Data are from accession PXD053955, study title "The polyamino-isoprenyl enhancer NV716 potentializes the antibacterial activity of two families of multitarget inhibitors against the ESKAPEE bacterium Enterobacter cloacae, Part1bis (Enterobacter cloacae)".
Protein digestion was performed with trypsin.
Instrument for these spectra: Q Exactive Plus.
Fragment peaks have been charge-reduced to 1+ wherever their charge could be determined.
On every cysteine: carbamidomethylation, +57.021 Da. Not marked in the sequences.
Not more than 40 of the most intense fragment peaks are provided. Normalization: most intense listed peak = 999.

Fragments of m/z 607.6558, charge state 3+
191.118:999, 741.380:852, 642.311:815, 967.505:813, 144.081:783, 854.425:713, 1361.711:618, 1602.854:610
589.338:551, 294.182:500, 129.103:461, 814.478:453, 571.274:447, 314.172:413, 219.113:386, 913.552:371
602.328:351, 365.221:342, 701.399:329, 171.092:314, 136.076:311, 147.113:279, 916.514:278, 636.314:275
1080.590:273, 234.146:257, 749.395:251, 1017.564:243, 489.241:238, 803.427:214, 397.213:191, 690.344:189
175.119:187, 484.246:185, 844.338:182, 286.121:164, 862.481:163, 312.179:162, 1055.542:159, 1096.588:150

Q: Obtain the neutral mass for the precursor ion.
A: A neutral mass of 1819.946 Da follows from (m/z − 1.00728) × 3.

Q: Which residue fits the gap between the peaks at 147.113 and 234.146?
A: Peak-to-peak difference 87.033; matches serine (S), residue mass 87.032.

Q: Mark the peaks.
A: 191.118: a2 | 741.380: y7 | 642.311: y6 | 967.505: b9 | 854.425: b8 | 1361.711: y12 | 1602.854: y15 | 129.103: y1-H2O | 571.274: y5 | 219.113: b2 | 136.076: Y immonium | 147.113: y1 | 1080.590: b10 | 234.146: y2 | 397.213: y3 | 484.246: y4 | 1096.588: y10

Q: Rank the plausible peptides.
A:
1. AFAAVHQELIVASSYSK (99%)